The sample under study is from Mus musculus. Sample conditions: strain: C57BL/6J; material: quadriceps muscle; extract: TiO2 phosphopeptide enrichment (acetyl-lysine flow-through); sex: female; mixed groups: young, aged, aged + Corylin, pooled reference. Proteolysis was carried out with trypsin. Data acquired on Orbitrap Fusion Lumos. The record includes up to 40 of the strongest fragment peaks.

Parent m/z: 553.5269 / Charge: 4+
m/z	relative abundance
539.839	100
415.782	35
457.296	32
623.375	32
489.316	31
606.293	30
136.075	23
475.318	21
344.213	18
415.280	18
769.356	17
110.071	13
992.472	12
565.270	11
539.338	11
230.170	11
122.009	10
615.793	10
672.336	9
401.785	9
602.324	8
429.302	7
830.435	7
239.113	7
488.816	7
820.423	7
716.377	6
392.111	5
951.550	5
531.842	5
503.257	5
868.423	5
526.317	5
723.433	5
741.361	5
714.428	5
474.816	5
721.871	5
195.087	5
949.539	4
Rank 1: [+229.1629]-NIC[+45.9877]YVITHGDAK[+229.1629]DQ[+0.9840]E (0.90)
Calculated monoisotopic mass: 2210.0753 Da; Bonds covered: 9 of 14; Neutral mass: 2210.078 Da
Annotated peaks: imm H 110.071; imm Y 136.075; cleaved tag 230.170; b1 344.213; a2 429.302; b2 457.296; y8++ 565.270; b3 606.293; y9++ 615.793; y10++ 672.336; y11++ 721.871; a4 741.361; b4 769.356; y5 820.423; b5 868.423; y7 992.472